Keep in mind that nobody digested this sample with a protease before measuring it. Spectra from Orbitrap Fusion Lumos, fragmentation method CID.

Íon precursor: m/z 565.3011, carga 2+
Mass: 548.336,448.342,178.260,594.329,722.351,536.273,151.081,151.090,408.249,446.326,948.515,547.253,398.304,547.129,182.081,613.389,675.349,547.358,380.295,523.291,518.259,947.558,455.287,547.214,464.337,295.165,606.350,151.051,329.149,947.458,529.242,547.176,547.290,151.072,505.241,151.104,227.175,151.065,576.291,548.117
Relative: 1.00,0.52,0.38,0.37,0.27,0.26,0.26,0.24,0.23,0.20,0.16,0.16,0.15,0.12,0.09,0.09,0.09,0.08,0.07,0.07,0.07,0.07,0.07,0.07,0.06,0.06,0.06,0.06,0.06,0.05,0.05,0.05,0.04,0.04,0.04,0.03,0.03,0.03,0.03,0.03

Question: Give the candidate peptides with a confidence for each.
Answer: SFTTVWLIY
Estimated confidence: 0.99

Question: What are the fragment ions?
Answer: y1+ = 182.081 | y2+ = 295.165 | y3+ = 408.249 | y4+ = 594.329 | b5+ = 536.273 | b6+ = 722.351 | b8+ = 948.515 | b5-H2O+ = 518.259

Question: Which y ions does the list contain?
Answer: y1, y2, y3 and y4.

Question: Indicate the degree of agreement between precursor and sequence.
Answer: Computed m/z 565.3001, giving +1.9 ppm error.

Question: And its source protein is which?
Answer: ER lumen protein-retaining receptor 1 (KDELR1, P24390), residues 71 to 79.

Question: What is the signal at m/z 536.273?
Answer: mz=536.273; ion=b5+; description=the first 5 residues (SFTTV), charge 1+